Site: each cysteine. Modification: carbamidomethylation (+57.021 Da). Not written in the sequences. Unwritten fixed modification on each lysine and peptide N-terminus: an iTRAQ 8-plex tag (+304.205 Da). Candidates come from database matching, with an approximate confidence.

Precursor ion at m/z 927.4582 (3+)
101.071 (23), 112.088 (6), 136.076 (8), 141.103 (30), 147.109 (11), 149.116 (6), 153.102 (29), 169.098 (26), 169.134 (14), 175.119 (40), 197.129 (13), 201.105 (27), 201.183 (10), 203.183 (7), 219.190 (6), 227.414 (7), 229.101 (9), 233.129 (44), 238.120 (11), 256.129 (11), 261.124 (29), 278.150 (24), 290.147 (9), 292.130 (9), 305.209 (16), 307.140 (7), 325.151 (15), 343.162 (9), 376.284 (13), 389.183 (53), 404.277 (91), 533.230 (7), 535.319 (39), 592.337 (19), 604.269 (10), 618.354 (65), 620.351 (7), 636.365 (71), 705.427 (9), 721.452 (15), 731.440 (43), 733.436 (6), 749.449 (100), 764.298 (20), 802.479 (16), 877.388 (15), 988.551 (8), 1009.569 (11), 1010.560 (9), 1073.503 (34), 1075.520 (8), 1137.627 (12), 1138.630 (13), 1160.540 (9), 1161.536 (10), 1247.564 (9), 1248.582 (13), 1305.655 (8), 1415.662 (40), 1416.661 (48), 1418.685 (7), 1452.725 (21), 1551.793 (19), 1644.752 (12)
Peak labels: 175.119 = y1 +R, 290.147 = y2 +D, 533.230 = y5 +GGQ[Deamidated], 604.269 = y6 +A, 764.298 = y7 +C, 877.388 = y8 +I, 1073.503 = y10 +PV, 1160.540 = y11 +S, 1247.564 = y12 +S, 1415.662 = y14 +PA, 404.277 = b1 +V, 535.319 = b2 +M, 636.365 = b3 +T, 749.449 = b4 +I, 1009.569 = b6 +PY, 1137.627 = b7 +Q, 618.354 = b3-H2O, 731.440 = b4-H2O, 376.284 = a1, 141.103 = internal-PA-CO, 169.098 = internal-PA, 169.134 = internal-PV-CO, 197.129 = internal-PV, 201.105 = internal-PM-CO, 229.101 = internal-PM, 233.129 = internal-PY-CO, 238.120 = internal-PAS-H2O, 256.129 = internal-PAS, 261.124 = internal-PY, 292.130 = internal-YQ, 343.162 = internal-PASS, 389.183 = internal-PYQ, 101.071 = Q immonium, 112.088 = R-NH3 immonium, 136.076 = Y immonium, 1138.630 = b7 M+1, 1161.536 = y11 M+1, 1416.661 = y14 M+1
Candidates, best first: {"VMTIPYQPMPASSPVICAGGQ[Deamidated]DR": 0.95}
PTMs: deamidation on Q21
Calculated monoisotopic mass: 2779.3650 Da
Precursor error: -4.4 ppm
Backbone bonds with an ion: 16 of 22
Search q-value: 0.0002

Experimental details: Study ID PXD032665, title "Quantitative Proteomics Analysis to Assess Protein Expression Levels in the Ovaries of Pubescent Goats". Organism of origin: Capra hircus. The study compares ovarian protein abundance between prepubertal and pubertal goats of an indigenous breed to find proteins linked to puberty onset. Left ovaries from three prepubertal and three pubertal goats were labelled with iTRAQ, pooled and analysed together by LC-MS/MS. Sample conditions: strain: Anhui white goat; material: ovary; itraq mix: prepubertal and pubertal ovaries. Peptides were generated by digestion with trypsin. MS/MS acquired on Q Exactive HF.